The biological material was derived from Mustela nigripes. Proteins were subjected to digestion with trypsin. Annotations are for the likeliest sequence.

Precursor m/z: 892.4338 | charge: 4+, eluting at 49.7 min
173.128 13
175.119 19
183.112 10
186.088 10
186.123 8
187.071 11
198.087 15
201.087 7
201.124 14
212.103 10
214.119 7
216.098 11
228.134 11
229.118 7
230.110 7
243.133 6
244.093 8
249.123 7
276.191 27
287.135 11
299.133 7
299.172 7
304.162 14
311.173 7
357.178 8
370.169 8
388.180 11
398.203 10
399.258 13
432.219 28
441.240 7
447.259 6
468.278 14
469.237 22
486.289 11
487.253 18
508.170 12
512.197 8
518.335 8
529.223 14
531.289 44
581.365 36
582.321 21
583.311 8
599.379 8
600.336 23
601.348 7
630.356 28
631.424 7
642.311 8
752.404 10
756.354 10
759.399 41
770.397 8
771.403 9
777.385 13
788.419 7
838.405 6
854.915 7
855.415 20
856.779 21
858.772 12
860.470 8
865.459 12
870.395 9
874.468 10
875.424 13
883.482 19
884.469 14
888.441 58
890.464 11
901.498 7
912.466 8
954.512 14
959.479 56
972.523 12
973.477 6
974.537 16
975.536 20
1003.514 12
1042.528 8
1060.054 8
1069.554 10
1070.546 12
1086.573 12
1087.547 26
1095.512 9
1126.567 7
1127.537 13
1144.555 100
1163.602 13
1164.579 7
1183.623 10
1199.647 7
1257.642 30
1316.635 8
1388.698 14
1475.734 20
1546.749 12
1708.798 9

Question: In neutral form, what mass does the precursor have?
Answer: 3565.706 Da = 4 × (m/z − 1.00728).

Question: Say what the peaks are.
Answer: 173.128 internal TV-CO, 175.119 y1, 183.112 internal TV-H2O, 186.088 internal AN, 187.071 internal EG, 198.087 b3-H2O, 201.087 internal EA, 201.124 internal TV, 216.098 b3, 228.134 internal NL, 229.118 internal EV, 243.133 internal LE, 249.123 internal TF, 287.135 b4, 299.172 internal LAN, 304.162 y2, 357.178 internal NLE, 370.169 b5-H2O, 388.180 b5, 432.219 y3, 469.237 b6-H2O, 487.253 b6, 531.289 y4, 582.321 b7-H2O, 600.336 b7, 630.356 y5, 759.399 y6, 770.397 b9-H2O, 788.419 b9, 838.405 y15++, 883.482 b10-H2O, 888.441 y7, 901.498 b10, 954.512 b11-H2O, 959.479 y8, 972.523 b11, 1069.554 b12-NH3, 1086.573 b12, 1087.547 y9, 1126.567 y10-H2O, 1127.537 y10-NH3, 1144.555 y10, 1199.647 b13, 1257.642 y11, 1388.698 y12, 1475.734 y13, 1546.749 y14

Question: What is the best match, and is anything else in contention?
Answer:
1. ASGATVLSTLANLEGEETFEASMLGQAEEVVQER (0.99)

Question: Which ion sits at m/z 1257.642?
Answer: The peak at m/z 1257.642 is assigned to y11, which represents the last 11 residues (LGQAEEVVQER), charge 1+.

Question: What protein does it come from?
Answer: T-complex protein 1 subunit alpha (TCP1, M3Y0Y0, Mustela putorius), residues 322 to 355 (not unique: other genes encoding it, 1).

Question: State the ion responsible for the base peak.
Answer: For m/z 1144.555, the assignment is y10: the last 10 residues (GQAEEVVQER), charge 1+.